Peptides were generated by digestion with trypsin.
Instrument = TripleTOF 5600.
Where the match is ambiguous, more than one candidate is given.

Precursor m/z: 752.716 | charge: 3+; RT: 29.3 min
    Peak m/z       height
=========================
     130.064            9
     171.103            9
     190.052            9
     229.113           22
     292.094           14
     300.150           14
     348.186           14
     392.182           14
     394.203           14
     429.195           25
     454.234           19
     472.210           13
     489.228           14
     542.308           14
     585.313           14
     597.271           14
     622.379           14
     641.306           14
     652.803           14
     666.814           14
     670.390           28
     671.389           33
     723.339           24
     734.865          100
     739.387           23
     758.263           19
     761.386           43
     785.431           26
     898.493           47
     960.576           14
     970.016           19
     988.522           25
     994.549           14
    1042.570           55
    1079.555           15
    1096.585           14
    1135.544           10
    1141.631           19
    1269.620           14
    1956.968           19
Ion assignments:
m/z 670.39: y6
m/z 785.43: y7 +D
m/z 898.49: y8 +L
m/z 1042.57: y10 +SG
m/z 1141.63: y11 +V
m/z 190.05: b1 +[Acetyl]-M[Oxidation]
m/z 454.23: int(PLQD)
Candidates, best first: {"[Acetyl]-M[Oxidation]EPVPLQDFVSGLDPTSLPR": "90%"}
Formula: C100H158N24O33S
Calculated mass: 2255.1144 Da
Backbone bonds with an ion: 6 of 19
Order not fixed by the main ion series: E2-F9, S11-G12, P15-R20